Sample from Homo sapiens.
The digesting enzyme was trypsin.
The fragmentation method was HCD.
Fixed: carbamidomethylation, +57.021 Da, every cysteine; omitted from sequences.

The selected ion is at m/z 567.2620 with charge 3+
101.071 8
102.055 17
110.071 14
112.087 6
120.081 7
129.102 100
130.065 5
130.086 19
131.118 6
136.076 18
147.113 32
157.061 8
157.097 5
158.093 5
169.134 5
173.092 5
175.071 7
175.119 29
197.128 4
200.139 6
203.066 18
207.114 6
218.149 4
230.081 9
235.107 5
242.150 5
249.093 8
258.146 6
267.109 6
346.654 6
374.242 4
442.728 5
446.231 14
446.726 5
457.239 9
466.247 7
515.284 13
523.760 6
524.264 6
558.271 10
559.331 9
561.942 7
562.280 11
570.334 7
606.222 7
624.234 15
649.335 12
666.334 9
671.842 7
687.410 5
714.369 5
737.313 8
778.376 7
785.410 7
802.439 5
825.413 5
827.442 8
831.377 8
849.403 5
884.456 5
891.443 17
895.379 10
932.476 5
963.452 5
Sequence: EHNENLNAEM[Oxidation]QNLK (0.99)
Modifications: oxidation on M10 | Monoisotopic mass: 1698.7631 Da | Precursor error: +0.6 ppm | Matched intensity: 42% | Protein match: Hyaluronan mediated motility receptor (HMMR, O75330) | Position in protein: 309-322 | Taxon: Homo sapiens
Fragment matches:
101.071 8 imm Q
102.055 17 a1
110.071 14 imm H
112.087 6 none
120.081 7 none
129.102 100 y1-H2O
130.065 5 none
130.086 19 y1-NH3
131.118 6 none
136.076 18 none
147.113 32 y1
157.061 8 none
157.097 5 none
158.093 5 none
169.134 5 none
173.092 5 none
175.071 7 none
175.119 29 none
197.128 4 none
200.139 6 none
203.066 18 none
207.114 6 none
218.149 4 none
230.081 9 none
235.107 5 none
242.150 5 none
249.093 8 b2-H2O
258.146 6 none
267.109 6 b2
346.654 6 none
374.242 4 y3
442.728 5 none
446.231 14 none
446.726 5 none
457.239 9 none
466.247 7 none
515.284 13 none
523.760 6 none
524.264 6 none
558.271 10 none
559.331 9 none
561.942 7 none
562.280 11 none
570.334 7 none
606.222 7 b5-H2O
624.234 15 b5
649.335 12 y5
666.334 9 none
671.842 7 none
687.410 5 none
714.369 5 none
737.313 8 b6
778.376 7 y6
785.410 7 y7-CH4SO
802.439 5 none
825.413 5 none
827.442 8 none
831.377 8 none
849.403 5 y7
884.456 5 none
891.443 17 none
895.379 10 none
932.476 5 none
963.452 5 y8